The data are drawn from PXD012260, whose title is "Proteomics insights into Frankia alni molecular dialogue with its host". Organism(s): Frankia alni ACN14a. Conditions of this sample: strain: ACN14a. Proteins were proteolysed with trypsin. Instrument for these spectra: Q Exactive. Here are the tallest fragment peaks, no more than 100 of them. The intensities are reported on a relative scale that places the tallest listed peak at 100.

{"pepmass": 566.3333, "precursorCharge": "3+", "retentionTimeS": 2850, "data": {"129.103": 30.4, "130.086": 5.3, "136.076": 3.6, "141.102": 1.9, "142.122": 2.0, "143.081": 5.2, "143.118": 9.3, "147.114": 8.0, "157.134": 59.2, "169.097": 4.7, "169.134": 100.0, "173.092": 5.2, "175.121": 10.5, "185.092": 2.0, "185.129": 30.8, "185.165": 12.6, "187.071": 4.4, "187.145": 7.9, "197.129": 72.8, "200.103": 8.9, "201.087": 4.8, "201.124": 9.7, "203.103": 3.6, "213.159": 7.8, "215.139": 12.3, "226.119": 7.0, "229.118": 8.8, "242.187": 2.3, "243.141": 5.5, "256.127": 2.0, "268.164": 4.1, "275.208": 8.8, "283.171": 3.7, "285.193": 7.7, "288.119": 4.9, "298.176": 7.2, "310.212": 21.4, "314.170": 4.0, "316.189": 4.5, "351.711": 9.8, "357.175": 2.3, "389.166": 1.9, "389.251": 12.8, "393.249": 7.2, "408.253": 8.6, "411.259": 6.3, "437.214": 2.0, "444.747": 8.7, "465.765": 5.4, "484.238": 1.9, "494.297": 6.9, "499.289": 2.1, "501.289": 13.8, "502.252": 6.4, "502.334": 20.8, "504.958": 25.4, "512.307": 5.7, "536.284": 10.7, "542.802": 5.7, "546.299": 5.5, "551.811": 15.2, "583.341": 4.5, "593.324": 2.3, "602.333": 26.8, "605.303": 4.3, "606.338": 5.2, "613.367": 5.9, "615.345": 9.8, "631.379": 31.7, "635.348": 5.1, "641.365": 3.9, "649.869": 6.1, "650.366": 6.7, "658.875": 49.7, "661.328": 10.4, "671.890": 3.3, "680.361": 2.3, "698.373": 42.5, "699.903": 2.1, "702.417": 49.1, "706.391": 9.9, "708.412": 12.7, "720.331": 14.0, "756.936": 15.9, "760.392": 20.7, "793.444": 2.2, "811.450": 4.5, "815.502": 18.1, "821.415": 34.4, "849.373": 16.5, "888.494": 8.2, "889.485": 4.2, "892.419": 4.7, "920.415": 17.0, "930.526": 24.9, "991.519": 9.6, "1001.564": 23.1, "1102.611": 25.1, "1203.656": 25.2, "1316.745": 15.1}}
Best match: LAPVLTTADLAELNKK
Match probability: 0.99
Next best: nothing close
Chemical formula: C76H133N19O24 | Precursor error: +0.6 ppm | Explained intensity: 72% | Bonds covered: 14 of 15 | Protein: Amino acid ABC transporter amino acid-binding protein (FRAAL6729, Q0RB36) | Position in protein: 276-291 | Protein's organism: Frankia alni
Peaks accounted for: y1-H2O at 129.103, y1-NH3 at 130.086, internal AP-CO at 141.102, y1 at 147.114, a2 at 157.134, internal AP at 169.097, internal PV-CO at 169.134, internal TA at 173.092, internal TT-H2O at 185.092, b2 at 185.129, internal VL-CO at 185.165, internal AD at 187.071, internal LT-CO at 187.145, internal PV at 197.129, internal AE at 201.087, internal DL-CO at 201.124, internal TT at 203.103, internal VL at 213.159, internal LT at 215.139, internal DL at 229.118, internal APV at 268.164, y2 at 275.208, internal TAD at 288.119, internal PVL at 310.212, internal LAE at 314.170, y5^2+ at 316.189, y6^2+ at 351.711, internal ELN at 357.175, internal TTAD at 389.166, y3 at 389.251, y7^2+ at 408.253, internal PVLT at 411.259, y8^2+ at 465.765, y9^2+ at 501.289, y4 at 502.334, y14^3+ at 504.958, internal PVLTT at 512.307, y10-H2O^2+ at 542.802, y10^2+ at 551.811, internal PVLTTA at 583.341, y11-H2O^2+ at 593.324, y11^2+ at 602.333, y5-H2O at 613.367, y5 at 631.379, y12-H2O^2+ at 649.869, y12-NH3^2+ at 650.366, y12^2+ at 658.875, y13-NH3^2+ at 699.903, y6 at 702.417, y13^2+ at 708.412, y14^2+ at 756.936, y7 at 815.502, y8 at 930.526, y9 at 1001.564, y10 at 1102.611, y11 at 1203.656, y12 at 1316.745
Apparently also in the isolation window: AAGIDAVVFDR, 2+, precursor 567.30. Ions: b2 at 143.081, y1 at 175.121, b3 at 200.103, y3 at 437.214, y4 at 536.284, y5 at 635.348, y6 at 706.391, y7 at 821.415, y9 at 991.519